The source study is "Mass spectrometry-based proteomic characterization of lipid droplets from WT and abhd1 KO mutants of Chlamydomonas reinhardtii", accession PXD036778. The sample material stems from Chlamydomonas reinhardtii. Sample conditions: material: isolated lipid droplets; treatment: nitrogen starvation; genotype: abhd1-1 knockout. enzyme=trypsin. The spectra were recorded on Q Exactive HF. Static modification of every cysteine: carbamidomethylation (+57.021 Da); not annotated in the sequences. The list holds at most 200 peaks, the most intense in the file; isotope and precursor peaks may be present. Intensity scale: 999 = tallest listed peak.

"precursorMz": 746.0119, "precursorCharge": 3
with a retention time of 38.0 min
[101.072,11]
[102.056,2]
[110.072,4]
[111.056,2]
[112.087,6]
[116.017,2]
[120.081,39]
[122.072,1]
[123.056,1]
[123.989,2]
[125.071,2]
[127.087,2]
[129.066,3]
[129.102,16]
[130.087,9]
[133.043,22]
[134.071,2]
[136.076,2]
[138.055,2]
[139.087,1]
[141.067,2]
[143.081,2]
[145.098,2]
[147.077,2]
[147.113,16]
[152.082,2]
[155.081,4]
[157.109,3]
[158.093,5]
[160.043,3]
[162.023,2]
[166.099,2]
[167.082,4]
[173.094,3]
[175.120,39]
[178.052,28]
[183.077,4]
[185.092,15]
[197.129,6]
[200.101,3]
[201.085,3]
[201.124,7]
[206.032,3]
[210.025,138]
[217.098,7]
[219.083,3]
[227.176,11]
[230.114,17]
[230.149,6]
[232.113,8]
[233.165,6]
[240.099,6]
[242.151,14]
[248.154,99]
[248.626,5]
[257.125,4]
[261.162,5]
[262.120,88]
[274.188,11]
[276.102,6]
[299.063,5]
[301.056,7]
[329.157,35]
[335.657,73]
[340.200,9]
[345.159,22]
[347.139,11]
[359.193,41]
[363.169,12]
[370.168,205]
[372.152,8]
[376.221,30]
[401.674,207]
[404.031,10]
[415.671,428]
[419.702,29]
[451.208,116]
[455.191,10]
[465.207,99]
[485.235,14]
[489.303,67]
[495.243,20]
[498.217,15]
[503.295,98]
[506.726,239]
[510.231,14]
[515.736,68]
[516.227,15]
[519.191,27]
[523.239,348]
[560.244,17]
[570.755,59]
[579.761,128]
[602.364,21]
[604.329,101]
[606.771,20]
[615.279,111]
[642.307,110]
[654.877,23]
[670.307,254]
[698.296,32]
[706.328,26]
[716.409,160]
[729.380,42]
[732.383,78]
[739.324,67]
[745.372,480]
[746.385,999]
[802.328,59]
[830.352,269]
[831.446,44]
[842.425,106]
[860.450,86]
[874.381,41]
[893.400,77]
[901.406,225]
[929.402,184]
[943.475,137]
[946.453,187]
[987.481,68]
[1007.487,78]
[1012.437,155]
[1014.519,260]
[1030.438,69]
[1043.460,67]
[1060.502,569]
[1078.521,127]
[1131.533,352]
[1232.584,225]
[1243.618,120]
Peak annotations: 147.113 y1 +K, 376.221 y3 +QT, 489.303 y4 +L, 604.329 y5 +D, 732.383 y6 +Q, 860.450 y7 +Q, 1007.487 y8 +M(+15.99), 1078.521 y9 +A, 329.157 b3 +RGD, 523.239 b5 +GH, 262.120 b5^2+, 670.307 b6 +F, 335.657 b6^2+, 415.671 b7^2+ +C, 929.402 b8 +V, 465.207 b8^2+, 515.736 b9^2+ +T, 579.761 b10^2+ +Q, 615.279 b11^2+ +A, 874.381 b15^2+, 129.102 y1-18, 130.087 y1-17, 230.149 y2-18, 359.193 y3-17, 495.243 y8-18^2+, 1014.519 y9-64, 1060.502 y9-18, 1012.437 b9-18, 506.726 b9-18^2+, 570.755 b10-18^2+, 606.771 b11-17^2+, 642.307 a6, 901.406 a8, 200.101 QA internal, 201.124 VT internal, 230.114 TQ internal, 242.151 LQ internal, 257.125 QQ internal, 276.102 M(+15.99)Q internal, 347.139 QAM(+15.99) internal, 372.152 QQD internal, 485.235 QQDL internal, 519.191 M(+15.99)QQD internal, 101.072 Imm-Q, 110.072 Imm-H, 112.087 Imm-R-17, 120.081 Imm-F, 133.043 Imm-C(cam)
First choice: RGDGHFCVTQAM(+15.99)QQDLQTK (prob. 99%)
Error: -1.0 ppm
Intensity explained: 47%
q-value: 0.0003
Protein's organism: Chlamydomonas reinhardtii
Observed mass: 2235.014 Da